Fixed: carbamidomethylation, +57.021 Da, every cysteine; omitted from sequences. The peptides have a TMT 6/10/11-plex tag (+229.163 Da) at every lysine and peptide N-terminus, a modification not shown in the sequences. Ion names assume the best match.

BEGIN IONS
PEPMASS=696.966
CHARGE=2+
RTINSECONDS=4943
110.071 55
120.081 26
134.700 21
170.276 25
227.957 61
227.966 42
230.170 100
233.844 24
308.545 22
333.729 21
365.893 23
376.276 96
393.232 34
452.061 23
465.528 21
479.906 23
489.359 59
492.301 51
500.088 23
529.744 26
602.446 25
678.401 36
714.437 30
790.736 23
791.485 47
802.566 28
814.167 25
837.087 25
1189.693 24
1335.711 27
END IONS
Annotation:
230.17	cleaved tag
376.28	y_1
489.36	y_2
492.30	b_2
791.49	b_5
678.40	b_4
393.23	b_1
802.57	y_5
602.45	y_3
Call: YVVSLIIK, near certain
Modified residues: only the fixed ones
Calculated mass: 1391.9158 Da
Bond coverage: 7 of 7
Measured neutral mass: 1391.917 Da
Order taken from the database: none

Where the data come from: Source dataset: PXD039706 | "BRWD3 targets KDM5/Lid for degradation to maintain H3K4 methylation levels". The sample was prepared from Drosophila melanogaster. Conditions of this sample: material: embryos; time: 18-24 h after egg laying; extract: anti-HA immunoprecipitation; mixed conditions: BRWD3-HA IP and Oregon-R control IP, 3 replicates each. Proteins were digested with trypsin. Spectra were recorded on Orbitrap Fusion using HCD fragmentation.